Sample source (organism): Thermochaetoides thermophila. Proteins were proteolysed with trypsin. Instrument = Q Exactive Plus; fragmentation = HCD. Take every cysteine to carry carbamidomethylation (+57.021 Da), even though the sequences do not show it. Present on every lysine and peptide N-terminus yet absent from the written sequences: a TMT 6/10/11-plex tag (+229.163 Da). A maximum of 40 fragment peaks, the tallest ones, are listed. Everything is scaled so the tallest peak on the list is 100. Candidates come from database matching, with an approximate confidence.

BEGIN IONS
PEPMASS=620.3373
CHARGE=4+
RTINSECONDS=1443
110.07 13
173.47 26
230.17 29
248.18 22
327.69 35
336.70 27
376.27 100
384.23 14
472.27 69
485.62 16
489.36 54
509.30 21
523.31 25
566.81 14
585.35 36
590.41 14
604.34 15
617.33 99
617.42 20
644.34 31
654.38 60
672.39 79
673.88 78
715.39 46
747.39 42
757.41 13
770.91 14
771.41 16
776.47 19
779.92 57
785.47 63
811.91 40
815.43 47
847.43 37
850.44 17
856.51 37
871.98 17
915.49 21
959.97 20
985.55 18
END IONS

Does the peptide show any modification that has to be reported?
Yes: oxidation on M8.

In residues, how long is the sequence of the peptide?
Residues: 18.

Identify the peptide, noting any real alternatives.
NQISLAEM[Oxidation]ITDRDEGALK (prob. 0.99)

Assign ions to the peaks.
376.27 = y1, 489.36 = y2, 617.42 = y4, 509.30 = y7++, 566.81 = y8++, 617.33 = y9++, 673.88 = y10++, 747.39 = y11++, 811.91 = y12++, 847.43 = y13++, 472.27 = b2, 585.35 = b3, 672.39 = b4, 785.47 = b5, 856.51 = b6, 985.55 = b7, 959.97 = b15++, 715.39 = y11-CH4SO++, 779.92 = y12-CH4SO++, 815.43 = y13-CH4SO++, 654.38 = b4-H2O, 604.34 = precursor-CH4SO++++, 230.17 = cleaved tag

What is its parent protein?
Putative nucleosome assembly protein (CTHT_0028090, G0S7G8, Chaetomium thermophilum), residues 190 to 207.

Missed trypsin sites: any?
1, after R12.

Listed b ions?
b2, b3, b4, b5, b6, b7 and b15.

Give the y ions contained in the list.
y1, y2, y4, y7, y8, y9, y10, y11, y12 and y13.